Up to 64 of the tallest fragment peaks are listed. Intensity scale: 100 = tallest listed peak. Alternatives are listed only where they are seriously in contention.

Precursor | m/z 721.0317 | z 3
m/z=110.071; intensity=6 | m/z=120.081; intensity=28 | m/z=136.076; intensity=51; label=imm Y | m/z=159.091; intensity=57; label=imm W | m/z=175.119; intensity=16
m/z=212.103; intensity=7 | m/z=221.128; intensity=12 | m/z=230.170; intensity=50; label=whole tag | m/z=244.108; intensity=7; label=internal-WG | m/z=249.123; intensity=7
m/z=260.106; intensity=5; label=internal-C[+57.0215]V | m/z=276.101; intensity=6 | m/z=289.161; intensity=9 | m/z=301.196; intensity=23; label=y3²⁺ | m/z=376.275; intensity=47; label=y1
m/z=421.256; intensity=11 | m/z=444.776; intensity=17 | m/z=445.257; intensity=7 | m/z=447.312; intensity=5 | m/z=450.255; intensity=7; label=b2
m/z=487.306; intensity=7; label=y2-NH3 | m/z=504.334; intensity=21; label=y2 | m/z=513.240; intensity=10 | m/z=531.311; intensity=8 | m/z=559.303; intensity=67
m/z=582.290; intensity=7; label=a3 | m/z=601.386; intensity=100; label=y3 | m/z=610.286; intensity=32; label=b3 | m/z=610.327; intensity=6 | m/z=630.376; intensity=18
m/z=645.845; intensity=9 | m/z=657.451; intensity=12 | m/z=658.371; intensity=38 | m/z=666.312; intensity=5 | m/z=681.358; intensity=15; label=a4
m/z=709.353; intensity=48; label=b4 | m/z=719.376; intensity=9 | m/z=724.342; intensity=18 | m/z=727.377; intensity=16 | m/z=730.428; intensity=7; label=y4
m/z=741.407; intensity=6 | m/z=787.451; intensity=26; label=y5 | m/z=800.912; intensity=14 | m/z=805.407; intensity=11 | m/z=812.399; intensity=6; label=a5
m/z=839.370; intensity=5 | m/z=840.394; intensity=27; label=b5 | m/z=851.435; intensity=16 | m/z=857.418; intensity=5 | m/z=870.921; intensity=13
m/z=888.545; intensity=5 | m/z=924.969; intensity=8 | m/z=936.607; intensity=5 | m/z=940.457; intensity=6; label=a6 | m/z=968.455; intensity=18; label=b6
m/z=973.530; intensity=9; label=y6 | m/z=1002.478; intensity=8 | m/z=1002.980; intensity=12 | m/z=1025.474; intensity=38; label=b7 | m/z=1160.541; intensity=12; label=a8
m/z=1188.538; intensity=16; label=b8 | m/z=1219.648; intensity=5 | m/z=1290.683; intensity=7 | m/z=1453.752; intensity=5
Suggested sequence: [+229.1629]-GYC[+57.0215]VMQGYWGEPQK[+229.1629]
ID confidence: high, 90%
Next best: none found
Mods: a TMT 6/10/11-plex tag on the N-terminus, carbamidomethylation on C3 and a TMT 6/10/11-plex tag on K14 | Formula: C92[13C]8H147N21[15N]2O26S2 | Precursor error: +9.0 ppm | Share of listed intensity explained: 58% | Source protein: Medium-chain acyl-CoA ligase ACSF2, mitochondrial (Acsf2, Q8VCW8) | Position in protein: 465-478 | Organism: Mus musculus | Precursor neutral mass: 2160.073 Da | Order taken from the database: G1-Y2

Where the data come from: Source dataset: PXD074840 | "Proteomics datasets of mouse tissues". Origin (species): Mus musculus. Sample conditions: strain: C57BL/6N; sex: male and female mixed in TMT set. Enzymatic digestion was performed using trypsin. Tandem mass spectra were obtained on Orbitrap Exploris 240 by means of HCD fragmentation.